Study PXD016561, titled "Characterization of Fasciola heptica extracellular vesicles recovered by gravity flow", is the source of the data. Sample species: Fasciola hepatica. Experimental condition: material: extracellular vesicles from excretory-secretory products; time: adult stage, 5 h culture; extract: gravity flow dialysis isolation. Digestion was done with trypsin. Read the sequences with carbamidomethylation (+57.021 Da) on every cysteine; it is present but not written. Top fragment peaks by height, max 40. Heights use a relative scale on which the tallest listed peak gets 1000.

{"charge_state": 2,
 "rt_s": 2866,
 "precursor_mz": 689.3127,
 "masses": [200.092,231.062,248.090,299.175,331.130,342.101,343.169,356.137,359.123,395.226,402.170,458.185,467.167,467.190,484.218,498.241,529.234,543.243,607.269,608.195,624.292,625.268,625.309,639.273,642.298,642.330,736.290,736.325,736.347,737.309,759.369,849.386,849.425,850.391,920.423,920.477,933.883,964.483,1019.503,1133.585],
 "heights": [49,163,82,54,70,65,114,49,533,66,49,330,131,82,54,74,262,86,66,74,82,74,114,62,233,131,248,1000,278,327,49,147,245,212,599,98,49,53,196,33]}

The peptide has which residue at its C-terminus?
Lysine, written K.

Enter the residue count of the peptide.
The peptide has 12 residues.

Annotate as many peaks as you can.
y3 +CCK at 467.167, y6 +PTA at 736.325, y7 +L at 849.386, y8 +A at 920.423, y9 +V at 1019.503, b2 +DD at 231.062, b3 +Q at 359.123, b4 +V at 458.185, b5 +A at 529.234, b6 +L at 642.298, b6-H2O at 624.292, a3 at 331.130

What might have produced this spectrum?
DDQVALPTACCK
Certainty: very high, 99%